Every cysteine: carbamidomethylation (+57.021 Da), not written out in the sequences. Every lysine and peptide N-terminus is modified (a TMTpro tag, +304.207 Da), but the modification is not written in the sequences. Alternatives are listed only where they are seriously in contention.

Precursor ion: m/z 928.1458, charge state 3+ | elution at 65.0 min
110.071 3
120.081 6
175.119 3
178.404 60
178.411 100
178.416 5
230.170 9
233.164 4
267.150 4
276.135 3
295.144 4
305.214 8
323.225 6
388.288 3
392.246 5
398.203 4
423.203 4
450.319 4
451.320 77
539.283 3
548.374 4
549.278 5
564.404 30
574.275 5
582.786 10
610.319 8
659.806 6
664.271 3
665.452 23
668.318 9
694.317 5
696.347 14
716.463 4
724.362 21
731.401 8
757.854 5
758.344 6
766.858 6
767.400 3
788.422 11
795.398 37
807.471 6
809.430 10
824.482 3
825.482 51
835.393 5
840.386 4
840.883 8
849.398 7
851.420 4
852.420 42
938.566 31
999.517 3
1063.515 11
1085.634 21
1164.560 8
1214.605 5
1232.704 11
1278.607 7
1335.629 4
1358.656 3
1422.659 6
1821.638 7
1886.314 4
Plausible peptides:
1. SM[Oxidation]ANAGPNTNGSQFFICTIK | 99%
PTMs: oxidation on M2
Elemental formula: C108[13C]14H194N28[15N]4O37S2
Matched intensity: 59%
Bond coverage: 18 of 19
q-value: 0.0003
Protein's organism: Homo sapiens
Termini: one end was not made by the enzyme
Order taken from the database: P7-N8
Labelled peaks:
y1 451.320
y2 564.404
y3 665.452
y4 825.482
y5 938.566
y6 1085.634
y7 1232.704
b1 392.246
b2 539.283
b3 610.319
b4 724.362
b5 795.398
b6 852.420
b8 1063.515
b9 1164.560
b10 1278.607
b11 1335.629
b12 1422.659
y4-H2O 807.471
b5-CH4SO 731.401
b6-CH4SO 788.422
b6-NH3 835.393
b8-CH4SO 999.517
b10-CH4SO 1214.605
b12-CH4SO 1358.656
a5 767.400
internal FF-CO 267.150
internal QF 276.135
internal FF 295.144
internal QFF 423.203
imm. F 120.081
intact tag 305.214

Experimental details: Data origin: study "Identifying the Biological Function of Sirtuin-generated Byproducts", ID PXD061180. This one is from Homo sapiens. Experimental condition: strain: HCT116; material: cell lysate; extract: soluble fraction after 48-58 °C heat gradient; multiplexed treatments: water control, O-acetyl-ADP-ribose, ADP-ribose, nicotinamide, NAD, AMP (1 mM each). Digest: trypsin. Acquisition details: instrument Orbitrap Fusion Lumos, fragmentation HCD.